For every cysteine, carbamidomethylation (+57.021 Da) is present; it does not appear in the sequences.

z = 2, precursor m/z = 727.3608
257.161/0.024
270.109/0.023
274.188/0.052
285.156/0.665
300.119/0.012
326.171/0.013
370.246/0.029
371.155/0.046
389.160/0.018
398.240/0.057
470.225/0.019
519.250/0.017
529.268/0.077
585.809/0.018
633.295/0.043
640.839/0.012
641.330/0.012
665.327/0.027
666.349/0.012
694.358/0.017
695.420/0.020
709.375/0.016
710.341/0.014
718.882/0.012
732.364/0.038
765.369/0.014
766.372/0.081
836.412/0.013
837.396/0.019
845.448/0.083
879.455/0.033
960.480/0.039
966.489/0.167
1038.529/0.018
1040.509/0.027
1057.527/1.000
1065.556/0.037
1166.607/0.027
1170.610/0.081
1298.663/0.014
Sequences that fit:
* ASETVSLTFEDVR 0.99
PTMs: none | Chemical formula: C62H100N16O24 | Precursor error: -1.8 ppm | Matched intensity: 18% | Bonds covered: 7 of 12 | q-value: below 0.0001 | Residues the ladder does not order: A1-E3, F9-D11, V12-R13
Ion assignments: 257.16 y2-NH3+; 270.11 b3-H2O+; 274.19 y2+; 371.16 b4-H2O+; 470.23 b5-H2O+; 665.33 y5+; 766.37 y6+; 879.46 y7+; 966.49 y8+; 1065.56 y9+; 1166.61 y10+

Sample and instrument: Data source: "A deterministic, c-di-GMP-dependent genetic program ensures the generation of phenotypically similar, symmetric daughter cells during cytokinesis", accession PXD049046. Source species: Myxococcus xanthus. Sample conditions: material: cells; treatment: biotin 100 µM and cephalexin 35 µg/ml; time: 4 h; medium: 1% CTT liquid medium; extract: streptavidin enrichment of biotinylated proteins, on-bead tryptic digest. The protease here was trypsin. Spectra were recorded on Orbitrap Exploris 480 using HCD fragmentation.